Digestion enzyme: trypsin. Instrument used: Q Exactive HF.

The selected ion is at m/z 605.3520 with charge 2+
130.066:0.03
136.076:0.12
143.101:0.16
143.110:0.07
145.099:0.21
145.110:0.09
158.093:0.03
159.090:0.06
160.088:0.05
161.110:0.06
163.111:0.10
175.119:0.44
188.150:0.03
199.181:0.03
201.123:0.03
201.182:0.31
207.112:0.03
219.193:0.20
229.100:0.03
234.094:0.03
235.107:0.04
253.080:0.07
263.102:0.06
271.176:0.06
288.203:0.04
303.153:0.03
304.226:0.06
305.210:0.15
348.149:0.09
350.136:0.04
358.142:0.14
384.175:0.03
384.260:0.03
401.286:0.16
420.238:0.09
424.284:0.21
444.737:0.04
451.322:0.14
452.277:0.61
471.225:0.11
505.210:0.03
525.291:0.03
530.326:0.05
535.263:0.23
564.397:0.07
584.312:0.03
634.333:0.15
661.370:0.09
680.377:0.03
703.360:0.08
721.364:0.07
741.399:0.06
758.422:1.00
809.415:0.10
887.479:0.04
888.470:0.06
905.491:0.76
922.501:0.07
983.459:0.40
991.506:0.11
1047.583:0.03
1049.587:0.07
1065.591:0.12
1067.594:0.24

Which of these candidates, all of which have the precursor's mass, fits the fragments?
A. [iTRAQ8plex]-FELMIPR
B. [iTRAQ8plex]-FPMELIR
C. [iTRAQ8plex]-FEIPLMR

Option B. Matched b and y ion counts: 3 for A, 10 for B and 3 for C.

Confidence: confident
Fragment ions:
| m/z | ion |
|---|---|
| 758.422 | y6 |
| 452.277 | b1 |
| 175.119 | y1 |
| 424.284 | a1 |
| 401.286 | y3 |
| 305.210 | whole tag |
| 358.142 | int. PME |
| 471.225 | int. PMEL |
| 809.415 | b4 |
| 661.370 | y5 |
| 922.501 | b5 |
| 741.399 | y6-NH3 |
| 271.176 | y2-NH3 |
| 530.326 | y4 |
| 288.203 | y2 |
| 680.377 | b3 |
| 584.312 | int. PMELI |
| 384.260 | y3-NH3 |
| 158.093 | y1-NH3 |